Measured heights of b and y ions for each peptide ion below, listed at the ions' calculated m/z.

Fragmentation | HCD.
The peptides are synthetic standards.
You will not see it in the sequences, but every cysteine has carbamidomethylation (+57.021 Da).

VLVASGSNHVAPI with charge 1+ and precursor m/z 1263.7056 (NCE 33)
213.160	7	b2
312.228	6	b3
383.265	5	b4
470.297	4	b5
614.351	6	b7
728.394	9	b8
794.416	5	y8
865.453	100	b9
964.521	53	b10
1035.558	46	b11

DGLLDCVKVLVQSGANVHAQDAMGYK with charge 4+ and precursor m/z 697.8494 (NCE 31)
147.113	38	y1
173.056	13	b2
286.140	100	b3
310.176	8	y2
367.198	18	y3
399.224	15	b4
451.226	7	b8(2+)
498.238	7	y4
500.760	10	b9(2+)
510.732	16	y9(2+)
514.251	5	b5
557.302	7	b10(2+)
559.267	7	y16(3+)
560.266	10	y10(2+)
569.275	25	y5
617.288	12	y11(2+)
652.806	10	y12(2+)
672.683	16	y19(3+)
681.317	39	y13(2+)
714.382	7	b13(2+)
724.833	89	y14(2+)
759.049	26	y21(3+)
773.350	13	b7
778.411	7	b15(2+)
788.862	38	y15(2+)
797.391	81	y22(3+)
835.086	63	y23(3+)
835.433	92	b16(2+)
838.396	32	y16(2+)
883.398	30	y8
894.939	17	y17(2+)
901.445	25	b8
944.473	15	y18(2+)
1000.513	30	b9
1008.520	17	y19(2+)
1020.457	26	y9
1113.597	17	b10

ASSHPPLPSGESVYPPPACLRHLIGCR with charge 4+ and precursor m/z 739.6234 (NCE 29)
159.076	2	b2
175.119	7	y1
383.167	2	b4
394.208	1	b8(2+)
451.573	1	y11(3+)
483.924	6	y12(3+)
516.275	13	y13(3+)
530.757	2	b11(2+)
574.273	5	b12(2+)
623.807	3	b13(2+)
628.329	2	y10(2+)
676.856	8	y11(2+)
690.357	12	b7
705.338	4	b14(2+)
725.382	25	y12(2+)
734.365	5	b21(3+)
755.398	2	y6
773.908	100	y13(2+)
787.410	1	b8
855.440	28	y14(2+)
855.441	28	b24(3+)
858.442	1	y23(3+)
874.442	4	b9
874.448	4	b25(3+)
886.436	2	b18(2+)
904.974	3	y15(2+)
931.463	2	b10
948.490	5	y16(2+)
1060.506	4	b11
1147.538	4	b12
1246.606	9	b13
1409.670	4	b14

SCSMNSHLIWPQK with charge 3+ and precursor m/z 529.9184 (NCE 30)
147.113	25	y1
248.070	41	b2
275.171	6	y2
335.102	3	b3
372.224	75	y3
402.642	2	b7(2+)
461.269	6	y7(2+)
504.785	6	y8(2+)
558.303	37	y4
561.806	18	y9(2+)
627.327	21	y10(2+)
670.843	100	y11(2+)
750.858	9	y12(2+)
784.472	12	y6
921.531	5	y7
1008.562	7	y8
1030.444	2	b9
1122.605	5	y9

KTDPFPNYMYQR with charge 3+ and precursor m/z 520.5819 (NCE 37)
175.119	51	y1
230.150	3	b2
233.624	1	y3(2+)
299.144	1	y4(2+)
303.178	18	y2
345.177	27	b3
442.230	19	b4
466.241	100	y3
486.224	2	y7(2+)
589.298	61	b5
597.281	60	y4
686.351	1	b6
760.345	35	y5
800.394	18	b7
874.388	26	y6
963.457	4	b8
971.440	14	y7

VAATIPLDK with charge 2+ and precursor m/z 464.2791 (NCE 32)
147.113	6	y1
171.113	50	b2
242.150	5	b3
262.140	18	y2
343.198	3	b4
375.224	5	y3
472.277	100	y4
585.361	9	y5
686.408	11	y6
757.445	32	y7
828.483	17	y8